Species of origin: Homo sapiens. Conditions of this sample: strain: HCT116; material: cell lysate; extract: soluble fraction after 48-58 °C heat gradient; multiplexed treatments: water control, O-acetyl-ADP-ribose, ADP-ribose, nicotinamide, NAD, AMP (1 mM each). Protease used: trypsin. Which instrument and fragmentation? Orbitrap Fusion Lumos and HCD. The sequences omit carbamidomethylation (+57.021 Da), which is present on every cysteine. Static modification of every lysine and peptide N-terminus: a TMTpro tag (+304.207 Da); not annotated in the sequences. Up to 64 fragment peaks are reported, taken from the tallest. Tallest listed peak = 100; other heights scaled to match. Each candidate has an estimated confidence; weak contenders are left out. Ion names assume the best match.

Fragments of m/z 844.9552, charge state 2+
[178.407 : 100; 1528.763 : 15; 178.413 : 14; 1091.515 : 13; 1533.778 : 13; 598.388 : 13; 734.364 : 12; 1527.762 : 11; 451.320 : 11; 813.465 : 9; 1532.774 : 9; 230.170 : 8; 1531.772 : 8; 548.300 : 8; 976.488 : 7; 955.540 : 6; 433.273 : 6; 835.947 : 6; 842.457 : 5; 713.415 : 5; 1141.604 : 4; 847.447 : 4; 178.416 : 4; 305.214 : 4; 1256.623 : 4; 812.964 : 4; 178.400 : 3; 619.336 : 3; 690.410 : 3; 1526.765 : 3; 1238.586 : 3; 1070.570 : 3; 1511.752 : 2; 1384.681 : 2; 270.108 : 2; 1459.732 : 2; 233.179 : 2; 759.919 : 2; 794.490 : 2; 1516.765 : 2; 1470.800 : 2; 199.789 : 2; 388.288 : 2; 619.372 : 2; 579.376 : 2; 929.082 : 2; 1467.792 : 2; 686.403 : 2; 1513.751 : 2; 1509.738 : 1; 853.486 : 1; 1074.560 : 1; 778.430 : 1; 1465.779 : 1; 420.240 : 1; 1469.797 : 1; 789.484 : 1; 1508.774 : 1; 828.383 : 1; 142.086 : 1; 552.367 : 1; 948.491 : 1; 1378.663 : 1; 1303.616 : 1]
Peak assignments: 451.320 y1 | 598.388 y2 | 713.415 y3 | 842.457 y4 | 955.540 y5 | 1070.570 y6 | 1141.604 y7 | 1256.623 y8 | 433.273 b1 | 548.300 b2 | 619.336 b3 | 734.364 b4 | 847.447 b5 | 976.488 b6 | 1091.515 b7 | 1238.586 b8 | 948.491 a6 | 835.947 precursor-18^2 | 305.214 tag ion
Top candidate: QDADIEDFK
Probability: 99%
Mods: only the fixed ones
Error: +2.6 ppm
Share of listed intensity explained: 32%
Bonds covered: 8 of 8
Protein: Endoplasmic reticulum chaperone BiP (HSPA5, P11021)
Protein's organism: Homo sapiens
Neutral mass: 1687.896 Da
Order not fixed by the main ion series: none